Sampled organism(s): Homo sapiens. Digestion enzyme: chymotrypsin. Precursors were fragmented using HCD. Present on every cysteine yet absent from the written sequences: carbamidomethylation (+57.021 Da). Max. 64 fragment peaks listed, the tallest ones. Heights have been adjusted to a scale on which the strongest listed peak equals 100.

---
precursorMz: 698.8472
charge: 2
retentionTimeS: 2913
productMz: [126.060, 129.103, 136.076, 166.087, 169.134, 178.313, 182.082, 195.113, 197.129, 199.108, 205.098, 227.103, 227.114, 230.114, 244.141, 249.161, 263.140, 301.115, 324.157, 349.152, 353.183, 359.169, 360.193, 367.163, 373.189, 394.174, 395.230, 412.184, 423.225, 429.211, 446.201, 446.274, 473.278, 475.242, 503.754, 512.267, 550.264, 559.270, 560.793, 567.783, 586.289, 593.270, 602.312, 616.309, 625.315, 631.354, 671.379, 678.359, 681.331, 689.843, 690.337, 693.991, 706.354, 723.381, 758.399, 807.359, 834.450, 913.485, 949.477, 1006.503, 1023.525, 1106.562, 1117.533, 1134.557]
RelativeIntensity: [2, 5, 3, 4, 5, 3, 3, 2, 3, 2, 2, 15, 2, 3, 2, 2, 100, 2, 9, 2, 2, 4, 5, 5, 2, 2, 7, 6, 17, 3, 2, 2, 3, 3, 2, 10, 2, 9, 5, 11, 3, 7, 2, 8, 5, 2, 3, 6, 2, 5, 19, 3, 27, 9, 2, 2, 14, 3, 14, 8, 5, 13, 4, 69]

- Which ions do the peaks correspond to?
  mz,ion
166.087,y1
263.140,y2
244.141,b2
359.169,b3
446.201,b4
593.270,b5
706.354,b6
834.450,b7
949.477,b8
475.242,b8^2+
1006.503,b9
503.754,b9^2+
1134.557,b10
567.783,b10^2+
616.309,b11^2+
373.189,y3-18
227.114,b2-17
1117.533,b10-17
559.270,b10-17^2+
678.359,a6
1106.562,a10
689.843,parent-18^2+
690.337,parent-17^2+
301.115,int(DGQ)
429.211,int(KDGQ)

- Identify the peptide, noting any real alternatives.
  SRDSFLKDGQPF (almost certain)

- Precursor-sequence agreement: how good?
  m/z calculated: 698.8464. Resulting error: +1.1 ppm.

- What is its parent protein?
  Beta-galactosidase (GLB1, P16278), residues 37 to 48.

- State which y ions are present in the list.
  y1 and y2.